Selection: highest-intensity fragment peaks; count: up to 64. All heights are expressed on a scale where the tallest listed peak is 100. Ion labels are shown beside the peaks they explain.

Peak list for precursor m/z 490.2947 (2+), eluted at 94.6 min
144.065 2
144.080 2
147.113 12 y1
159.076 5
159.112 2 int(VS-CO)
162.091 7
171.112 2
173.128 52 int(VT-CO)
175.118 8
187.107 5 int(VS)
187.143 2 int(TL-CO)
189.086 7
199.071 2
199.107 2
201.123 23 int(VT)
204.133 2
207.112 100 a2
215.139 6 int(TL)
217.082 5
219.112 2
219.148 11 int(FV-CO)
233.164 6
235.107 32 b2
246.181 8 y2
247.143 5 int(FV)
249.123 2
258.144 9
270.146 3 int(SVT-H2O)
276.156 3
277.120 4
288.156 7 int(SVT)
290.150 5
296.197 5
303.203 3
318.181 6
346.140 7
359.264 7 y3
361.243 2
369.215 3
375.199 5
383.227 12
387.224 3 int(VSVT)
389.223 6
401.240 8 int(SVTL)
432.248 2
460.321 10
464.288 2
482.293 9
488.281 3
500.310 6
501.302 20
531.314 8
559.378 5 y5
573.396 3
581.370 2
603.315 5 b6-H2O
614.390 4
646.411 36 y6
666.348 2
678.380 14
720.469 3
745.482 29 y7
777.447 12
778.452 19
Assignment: SFVSVTLVK
Conf.: 99%
Modified residues: none | Molecular formula: C46H78N10O13 | Theoretical neutral mass: 978.5750 Da | Error: -0.1 ppm | Share of listed intensity explained: 60% | Backbone bonds with an ion: 6 of 8 | Protein match: Xanthine dehydrogenase accessory protein XdhC (B9G79_06130, A0A1Z3ND86) | Protein positions: 19-27 | Taxon: Bdellovibrio bacteriovorus | Order not fixed by the main ion series: S1-F2, V5-T6

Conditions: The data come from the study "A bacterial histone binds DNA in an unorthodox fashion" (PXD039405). Experimental condition: organism: Bdellovibrio bacteriovorus; material: cells; extract: whole cell extract; method: Q Exactive, HCD, 120 min gradient. The protease here was trypsin. Tandem mass spectra were obtained by HCD.